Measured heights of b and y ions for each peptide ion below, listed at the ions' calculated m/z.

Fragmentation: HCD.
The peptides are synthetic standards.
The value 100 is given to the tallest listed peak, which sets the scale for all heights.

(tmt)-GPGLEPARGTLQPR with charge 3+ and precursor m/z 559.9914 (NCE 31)
175.119 6 y1
272.172 5 y2
287.192 6 b1
400.230 2 y3
414.246 1 y7^2
441.266 7 b3
498.291 100 y9^2
504.295 8 b8^2
513.314 1 y4
532.806 2 b9^2
554.350 19 b4
583.330 2 b10^2
614.362 2 y5
639.872 9 b11^2
671.383 13 y6
683.393 61 b5
696.391 10 y13^2
703.901 40 b12^2
752.428 7 b13^2
851.482 2 b7

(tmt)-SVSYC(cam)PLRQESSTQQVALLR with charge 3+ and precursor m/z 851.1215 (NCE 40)
175.119 100 y1
288.203 11 y2
317.202 40 b1
401.287 9 y3
416.271 26 b2
472.324 25 y4
503.303 55 b3
571.393 14 y5
596.821 16 b8^2
666.366 63 b4
699.451 18 y6
725.372 22 b10^2
768.888 17 b11^2
812.404 23 b12^2
826.397 84 b5
862.927 36 b13^2
926.957 50 b14^2
928.557 18 y8
943.499 9 y16^2
990.986 62 b15^2
1015.589 20 y9
1025.031 11 y17^2
1036.533 17 b7
1040.520 19 b16^2
1068.547 23 y18^2
1076.039 17 b17^2
1102.621 48 y10
1118.081 14 y19^2
1189.123 15 b19^2
1231.664 30 y11
1359.723 33 y12

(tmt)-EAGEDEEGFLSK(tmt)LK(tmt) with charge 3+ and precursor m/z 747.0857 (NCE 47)
359.213 100 b1
376.276 65 y1
423.812 2 y3^2
430.250 35 b2
467.328 4 y4^2
487.271 25 b3
489.360 38 y2
523.871 4 y5^2
616.314 25 b4
625.915 2 y7^2
731.341 64 b5
846.618 4 y3
860.383 21 b6
933.650 7 y4
989.426 13 b7
1046.448 16 b8
1046.734 3 y5
1193.516 7 b9
1193.802 2 y6
1250.824 2 y7
1306.600 2 b10
1393.632 2 b11

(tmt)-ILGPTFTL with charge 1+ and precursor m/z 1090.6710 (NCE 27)
343.254 58 b1
380.218 2 y3
456.338 100 b2
513.360 60 b3
578.318 14 y5
610.413 3 b4
635.340 11 y6
711.460 25 b5
748.424 30 y7
858.529 41 b6
959.576 37 b7

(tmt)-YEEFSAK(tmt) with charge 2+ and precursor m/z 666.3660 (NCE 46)
376.276 59 y1
393.234 66 b1
447.313 35 y2
522.276 93 b2
534.345 38 y3
651.319 100 b3
681.413 24 y4
798.387 33 b4
810.456 15 y5
885.419 27 b5
939.498 10 y6

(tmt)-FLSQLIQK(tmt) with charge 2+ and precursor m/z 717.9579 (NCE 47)
376.276 42 y1
377.239 100 b1
490.323 43 b2
504.334 36 y2
577.355 43 b3
617.418 21 y3
705.413 58 b4
730.502 9 y4
818.497 26 b5
858.561 2 y5
931.581 6 b6
945.593 4 y6
1059.640 2 b7